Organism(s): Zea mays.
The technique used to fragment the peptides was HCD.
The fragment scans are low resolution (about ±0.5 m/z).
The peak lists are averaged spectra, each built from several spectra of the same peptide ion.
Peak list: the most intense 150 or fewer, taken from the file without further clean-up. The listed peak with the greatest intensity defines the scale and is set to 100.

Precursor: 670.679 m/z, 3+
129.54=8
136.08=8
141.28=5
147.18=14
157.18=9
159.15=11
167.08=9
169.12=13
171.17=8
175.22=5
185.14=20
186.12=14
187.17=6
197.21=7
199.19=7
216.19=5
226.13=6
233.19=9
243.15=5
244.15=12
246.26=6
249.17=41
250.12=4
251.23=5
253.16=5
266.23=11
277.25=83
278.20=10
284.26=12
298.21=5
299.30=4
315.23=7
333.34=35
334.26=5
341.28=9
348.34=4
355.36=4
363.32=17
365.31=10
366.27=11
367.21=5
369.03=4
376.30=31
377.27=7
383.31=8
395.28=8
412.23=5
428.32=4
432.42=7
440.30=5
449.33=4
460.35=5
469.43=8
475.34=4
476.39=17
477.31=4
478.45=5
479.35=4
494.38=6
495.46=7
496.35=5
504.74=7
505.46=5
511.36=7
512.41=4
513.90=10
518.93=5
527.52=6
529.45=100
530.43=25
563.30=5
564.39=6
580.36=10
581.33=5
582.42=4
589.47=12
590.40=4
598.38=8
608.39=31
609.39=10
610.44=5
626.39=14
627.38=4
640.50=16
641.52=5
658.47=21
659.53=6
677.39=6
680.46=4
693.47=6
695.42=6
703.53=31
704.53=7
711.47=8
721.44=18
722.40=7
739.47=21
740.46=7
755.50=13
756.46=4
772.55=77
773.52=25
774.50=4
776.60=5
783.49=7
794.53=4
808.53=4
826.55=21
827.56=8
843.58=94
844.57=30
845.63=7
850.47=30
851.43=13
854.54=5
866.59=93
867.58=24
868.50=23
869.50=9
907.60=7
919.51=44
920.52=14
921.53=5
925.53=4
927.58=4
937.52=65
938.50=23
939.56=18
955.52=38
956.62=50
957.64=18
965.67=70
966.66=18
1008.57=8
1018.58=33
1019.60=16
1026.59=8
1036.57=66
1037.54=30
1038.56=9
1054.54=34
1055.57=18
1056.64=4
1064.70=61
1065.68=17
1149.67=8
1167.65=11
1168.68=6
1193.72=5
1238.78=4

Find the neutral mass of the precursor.
The neutral mass is 2009.015 Da, from (m/z − 1.00728) × 3.

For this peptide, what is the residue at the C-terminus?
Lysine (K)

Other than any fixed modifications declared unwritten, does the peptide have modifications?
None.

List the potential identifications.
EMLDHLESVLANEPVSVK (high, 99%)

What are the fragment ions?
529.45 [y5]; 843.58 [y8]; 772.55 [y7]; 1036.57 [b9-H2O]; 937.52 [b8-H2O]; 956.62 [y9]; 955.52 [b8]; 333.34 [y3]; 1054.54 [b9]; 608.39 [b5-H2O]; 844.57 [y8 M+1]; 850.47 [b7-H2O]; 1037.54 [b9-H2O M+1]; 530.43 [y5 M+1]; 773.52 [y7 M+1]; 938.50 [b8-H2O M+1]; 739.47 [b6]; 826.55 [y8-NH3]; 658.47 [y6]; 1055.57 [b9 M+1]; 721.44 [b6-H2O]; 957.64 [y9 M+1]; 640.50 [y6-H2O]; 147.18 [y1]; 626.39 [b5]; 851.43 [b7-H2O M+1]; 755.50 [y7-NH3]; 1167.65 [b10]; 609.39 [b5-H2O M+1]; 233.19 [a2]; 598.38 [a5]; 827.56 [y8-NH3 M+1]; 1149.67 [b10-H2O]; 432.42 [y4]; 740.46 [b6 M+1]; 722.40 [b6-H2O M+1]; 1168.68 [b10 M+1]; 246.26 [y2]; 659.53 [y6 M+1]; 243.15 [b2-H2O]; 756.46 [y7-NH3 M+1]; 1238.78 [b11]; 627.38 [b5 M+1]

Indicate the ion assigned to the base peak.
Ion: y5. m/z: 529.45. Corresponds to the last 5 residues (PVSVK), charge 1+.

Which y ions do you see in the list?
y1, y2, y3, y4, y5, y6, y7, y8 and y9.

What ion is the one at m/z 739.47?
The annotation at m/z 739.47 is b6, which stands for the first 6 residues (EMLDHL), charge 1+.